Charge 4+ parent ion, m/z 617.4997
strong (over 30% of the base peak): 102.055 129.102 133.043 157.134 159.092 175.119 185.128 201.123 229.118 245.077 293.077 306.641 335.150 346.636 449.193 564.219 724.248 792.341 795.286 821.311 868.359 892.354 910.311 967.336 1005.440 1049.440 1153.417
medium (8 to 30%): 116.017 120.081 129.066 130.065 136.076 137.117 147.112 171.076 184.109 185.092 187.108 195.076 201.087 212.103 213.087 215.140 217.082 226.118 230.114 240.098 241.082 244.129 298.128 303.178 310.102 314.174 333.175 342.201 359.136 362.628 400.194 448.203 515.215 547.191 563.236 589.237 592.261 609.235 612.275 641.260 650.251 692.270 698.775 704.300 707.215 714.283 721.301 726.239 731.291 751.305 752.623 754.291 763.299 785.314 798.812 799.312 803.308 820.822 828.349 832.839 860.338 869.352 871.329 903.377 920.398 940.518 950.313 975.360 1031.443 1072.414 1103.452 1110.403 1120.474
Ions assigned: 967.336 [y8], 564.219 [y4], 449.193 [y3], 795.286 [y6], 724.248 [y5], 1153.417 [y9], 159.092 [immonium W], 306.641 [b5^2+], 175.119 [y1], 335.150 [y2], 133.043 [immonium C(cam)], 102.055 [immonium E], 910.311 [y7], 871.329 [y14^2+], 400.194 [int DQR], 195.076 [b2-H2O], 641.260 [y10^2+], 362.628 [y5^2+], 763.299 [y12^2+], 213.087 [b2], 698.775 [y11^2+], 707.215 [y5-NH3], 754.291 [y12-H2O^2+], 612.275 [b5], 310.102 [b3-H2O], 547.191 [y4-NH3], 298.128 [b5-NH3^2+], 950.313 [y8-NH3], 185.092 [a2], 359.136 [int WGD]
Rank 1: N[+0.9840]PDQRNTDEDKWGDAC[+57.0215]DNC[+57.0215]R (45%); alternatively NPDQ[+0.9840]RNTDEDKWGDAC[+57.0215]DNC[+57.0215]R (35%); alternatively NPDQRN[+0.9840]TDEDKWGDAC[+57.0215]DNC[+57.0215]R (10%)
Protein match: Cartilage oligomeric matrix protein (COMP, P49747)
Protein positions: 333-352
Observed mass: 2465.970 Da

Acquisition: The specimen is from Homo sapiens. Sample details: material: breast tumour tissue (FFPE) spiked with super-SILAC mix. The protein sample was treated with trypsin for digestion. The spectra were recorded with HCD fragmentation.